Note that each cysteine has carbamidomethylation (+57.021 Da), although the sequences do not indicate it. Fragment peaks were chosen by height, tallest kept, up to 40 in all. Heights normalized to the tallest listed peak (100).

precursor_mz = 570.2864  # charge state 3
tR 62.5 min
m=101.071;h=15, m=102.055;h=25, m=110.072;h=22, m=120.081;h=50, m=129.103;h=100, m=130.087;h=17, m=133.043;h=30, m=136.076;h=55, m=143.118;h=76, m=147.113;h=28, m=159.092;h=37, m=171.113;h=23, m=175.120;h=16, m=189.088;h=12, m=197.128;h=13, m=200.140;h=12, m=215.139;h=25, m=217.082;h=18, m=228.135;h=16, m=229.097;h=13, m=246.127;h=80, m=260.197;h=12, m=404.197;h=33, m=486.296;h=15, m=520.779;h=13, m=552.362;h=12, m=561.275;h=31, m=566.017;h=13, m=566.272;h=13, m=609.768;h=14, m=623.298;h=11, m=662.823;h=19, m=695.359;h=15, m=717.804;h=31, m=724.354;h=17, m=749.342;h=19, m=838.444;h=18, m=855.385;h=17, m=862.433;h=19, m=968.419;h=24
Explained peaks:
175.120  y1 +R
749.342  y6
862.433  y7 +L
662.823  y11(2+)
102.055  a1
215.139  a2
136.076  Imm-Y
Proposed peptide: EIAAAYEVLSDEDKR
Match probability: 90%
Modified residues: none; Precursor error: +3.4 ppm; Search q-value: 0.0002; Measured neutral mass: 1707.837 Da; Stretches of unproven order: E1-A4, A5-V8, S10-K14

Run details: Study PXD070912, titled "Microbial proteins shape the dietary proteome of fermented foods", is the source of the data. Sample details: material: tempeh; extract: SDS lysate, S-Trap tryptic peptides. The proteins were cleaved with trypsin. The mass spectrometer used was Orbitrap Exploris 480, with HCD as the fragmentation method.